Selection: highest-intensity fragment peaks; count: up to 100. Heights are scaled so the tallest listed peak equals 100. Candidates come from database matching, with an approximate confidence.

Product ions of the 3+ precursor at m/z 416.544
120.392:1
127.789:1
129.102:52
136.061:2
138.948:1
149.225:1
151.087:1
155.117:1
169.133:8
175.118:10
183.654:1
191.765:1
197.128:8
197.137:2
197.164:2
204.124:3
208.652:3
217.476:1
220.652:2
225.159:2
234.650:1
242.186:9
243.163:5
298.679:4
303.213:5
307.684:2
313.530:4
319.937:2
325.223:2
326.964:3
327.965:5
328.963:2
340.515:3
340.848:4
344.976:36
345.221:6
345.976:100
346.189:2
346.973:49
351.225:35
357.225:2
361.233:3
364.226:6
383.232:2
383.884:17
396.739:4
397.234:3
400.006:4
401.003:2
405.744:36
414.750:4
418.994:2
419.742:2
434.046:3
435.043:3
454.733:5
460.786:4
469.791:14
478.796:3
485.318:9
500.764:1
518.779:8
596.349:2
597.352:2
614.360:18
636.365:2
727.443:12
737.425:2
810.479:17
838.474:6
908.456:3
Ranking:
  LKT[Phospho]LES[Phospho]LKR 0.99
Modifications: phosphorylation on T3 and phosphorylation on S6
Monoisotopic mass: 1246.6088 Da
Neutral mass: 1246.610 Da
Residues whose order the peaks leave open: L1-K2, T3-S6
Assignments:
175.118,y1
303.213,y2
208.652,y3 2+
242.186,b2
485.318,y4-H3PO4
243.163,y4-H3PO4 2+
614.360,y5-H3PO4
307.684,y5-H3PO4 2+
727.443,y6-H3PO4
364.226,y6-H3PO4 2+
908.456,y7-H3PO4
454.733,y7-H3PO4 2+
518.779,y8-H3PO4 2+
225.159,b2-NH3
325.223,b3-H3PO4
383.884,p-H3PO4 3+

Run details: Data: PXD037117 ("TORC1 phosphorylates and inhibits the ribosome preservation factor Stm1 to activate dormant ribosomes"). The study covers Saccharomyces cerevisiae and Homo sapiens. Sample details: extract: phosphopeptides (Fe(III)-IMAC enrichment). Instrument for these spectra: Orbitrap Fusion Lumos.